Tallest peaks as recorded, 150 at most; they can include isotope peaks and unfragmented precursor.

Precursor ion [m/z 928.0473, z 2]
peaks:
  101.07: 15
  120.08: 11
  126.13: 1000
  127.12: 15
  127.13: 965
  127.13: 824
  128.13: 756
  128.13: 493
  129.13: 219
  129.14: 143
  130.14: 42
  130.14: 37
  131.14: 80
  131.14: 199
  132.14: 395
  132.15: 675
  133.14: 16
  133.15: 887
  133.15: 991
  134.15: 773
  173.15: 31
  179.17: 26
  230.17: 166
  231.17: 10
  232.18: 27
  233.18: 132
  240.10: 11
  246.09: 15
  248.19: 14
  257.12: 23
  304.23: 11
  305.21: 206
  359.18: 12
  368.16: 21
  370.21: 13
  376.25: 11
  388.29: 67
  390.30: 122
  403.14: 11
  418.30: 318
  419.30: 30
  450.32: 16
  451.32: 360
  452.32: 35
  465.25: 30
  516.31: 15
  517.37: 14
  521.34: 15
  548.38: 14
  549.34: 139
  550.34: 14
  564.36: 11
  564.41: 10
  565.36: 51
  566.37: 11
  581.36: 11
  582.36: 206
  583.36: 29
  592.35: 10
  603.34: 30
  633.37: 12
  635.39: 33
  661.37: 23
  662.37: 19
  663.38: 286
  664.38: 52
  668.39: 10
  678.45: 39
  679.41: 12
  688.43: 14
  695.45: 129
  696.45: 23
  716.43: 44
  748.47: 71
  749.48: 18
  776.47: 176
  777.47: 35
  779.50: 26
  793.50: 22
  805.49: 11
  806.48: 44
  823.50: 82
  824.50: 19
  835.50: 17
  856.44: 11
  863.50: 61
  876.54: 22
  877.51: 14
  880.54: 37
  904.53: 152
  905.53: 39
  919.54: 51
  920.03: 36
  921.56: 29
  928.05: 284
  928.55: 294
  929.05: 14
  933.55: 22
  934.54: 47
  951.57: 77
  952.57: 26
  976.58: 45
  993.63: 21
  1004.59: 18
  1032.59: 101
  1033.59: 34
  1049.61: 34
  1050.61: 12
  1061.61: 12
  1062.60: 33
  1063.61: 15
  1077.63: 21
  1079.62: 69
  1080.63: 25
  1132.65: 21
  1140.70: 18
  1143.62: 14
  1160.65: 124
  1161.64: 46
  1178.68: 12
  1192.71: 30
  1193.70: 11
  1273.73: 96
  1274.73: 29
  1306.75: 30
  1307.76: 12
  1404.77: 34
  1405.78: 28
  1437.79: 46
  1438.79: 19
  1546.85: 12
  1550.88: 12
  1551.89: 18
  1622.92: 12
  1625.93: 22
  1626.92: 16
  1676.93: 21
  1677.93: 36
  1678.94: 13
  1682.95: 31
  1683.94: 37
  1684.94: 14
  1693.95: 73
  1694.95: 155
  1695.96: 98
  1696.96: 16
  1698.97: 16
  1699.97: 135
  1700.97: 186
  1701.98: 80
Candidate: [+304.2071]-LMNIQQQLMK[+304.2071]
Match confidence: 99%
PTMs: a TMTpro tag on the N-terminus and a TMTpro tag on K10; Chemical formula: C69[13C]14H145N17[15N]4O21S2; Error: +4.5 ppm; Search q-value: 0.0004; Organism: Homo sapiens; Precursor neutral mass: 1854.080 Da
Interpreted peaks: 101.07 is immonium Q; 126.13 is reporter ion; 127.12 is reporter ion; 127.13 is reporter ion; 127.13 is reporter ion; 128.13 is reporter ion; 128.13 is reporter ion; 129.13 is reporter ion; 129.14 is reporter ion; 130.14 is reporter ion; 130.14 is reporter ion; 131.14 is reporter ion; 131.14 is reporter ion; 132.14 is reporter ion; 132.15 is reporter ion; 133.14 is reporter ion; 133.15 is reporter ion; 133.15 is reporter ion; 134.15 is reporter ion; 246.09 is int MN; 257.12 is int QQ; 305.21 is whole tag; 359.18 is int MNI; 370.21 is int IQQ; 390.30 is a1; 418.30 is b1; 419.30 is b1 isotope; 451.32 is y1; 452.32 is y1 isotope; 521.34 is a2; 549.34 is b2; 550.34 is b2 isotope; 582.36 is y2; 583.36 is y2 isotope; 635.39 is a3; 663.38 is b3; 664.38 is b3 isotope; 695.45 is y3; 696.45 is y3 isotope; 748.47 is a4; 749.48 is a4 isotope; 776.47 is b4; 777.47 is b4 isotope; 805.49 is y4-H2O; 806.48 is y4-NH3; 823.50 is y4; 824.50 is y4 isotope; 876.54 is a5; 904.53 is b5; 905.53 is b5 isotope; 919.54 is prec-NH3++; 920.03 is prec-NH3++ isotope; 928.05 is prec++; 928.55 is prec++ isotope; 929.05 is prec++ 2nd isotope; 934.54 is y5-NH3; 951.57 is y5; 952.57 is y5 isotope; 1004.59 is a6; 1032.59 is b6; 1033.59 is b6 isotope; 1062.60 is y6-NH3; 1063.61 is y6-NH3 isotope; 1079.62 is y6; 1080.63 is y6 isotope; 1132.65 is a7; 1143.62 is b7-NH3; 1160.65 is b7; 1161.64 is b7 isotope; 1192.71 is y7; 1193.70 is y7 isotope; 1273.73 is b8; 1274.73 is b8 isotope; 1306.75 is y8; 1307.76 is y8 isotope; 1404.77 is b9; 1405.78 is b9 isotope; 1437.79 is y9; 1438.79 is y9 isotope

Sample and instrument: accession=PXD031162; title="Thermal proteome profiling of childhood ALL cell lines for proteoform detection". The sample analysed here came from Homo sapiens. Thermal proteome profiling of 20 childhood B cell precursor acute lymphoblastic leukemia cell lines was used to detect functional proteoform groups from peptide melting curves and to link proteoform thermal stability to drug sensitivity. Each TMTpro 16-plex set combines eight heating temperatures (41–63 °C) of two cell lines and was deeply fractionated by HiRIEF before LC-MS/MS. The sample was digested using trypsin. The measurements used Q Exactive HF as the mass spectrometer and HCD for fragmentation.